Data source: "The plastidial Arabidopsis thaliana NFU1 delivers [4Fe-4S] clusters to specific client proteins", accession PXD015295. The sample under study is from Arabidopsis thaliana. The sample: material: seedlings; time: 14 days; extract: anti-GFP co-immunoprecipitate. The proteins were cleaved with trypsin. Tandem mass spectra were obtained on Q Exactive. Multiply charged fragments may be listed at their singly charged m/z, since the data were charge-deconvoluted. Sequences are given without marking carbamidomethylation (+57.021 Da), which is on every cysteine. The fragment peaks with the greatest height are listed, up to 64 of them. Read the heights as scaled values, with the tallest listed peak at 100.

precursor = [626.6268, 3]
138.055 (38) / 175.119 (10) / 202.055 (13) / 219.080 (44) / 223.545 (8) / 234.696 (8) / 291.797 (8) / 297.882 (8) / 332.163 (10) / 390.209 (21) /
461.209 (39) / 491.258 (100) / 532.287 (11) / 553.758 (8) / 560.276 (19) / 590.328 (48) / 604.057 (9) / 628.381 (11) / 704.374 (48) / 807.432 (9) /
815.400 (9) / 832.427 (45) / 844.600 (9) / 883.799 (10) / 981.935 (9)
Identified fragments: {"y1 +R": 175.119, "y3 +SQ": 390.209, "y4 +T": 491.258, "y5 +V": 590.328, "y6 +N": 704.374, "y7 +Q": 832.427, "b2 +AM[Oxidation]": 219.080, "b3 +L": 332.163, "b4 +E": 461.209, "b5 +V": 560.276, "y7-NH3": 815.400}
Leading candidate: AM[Oxidation]LEVDDQQQNVTSQR (confidence 0.99)
Modified residues: oxidation on M2 | Formula: C74H124N24O31S | Precursor mass error: +0.0 ppm | Bonds covered: 10 of 15 | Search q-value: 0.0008 | Observed mass: 1876.859 Da | Order not fixed by the main ion series: A1-M2, D6-Q9, S14-Q15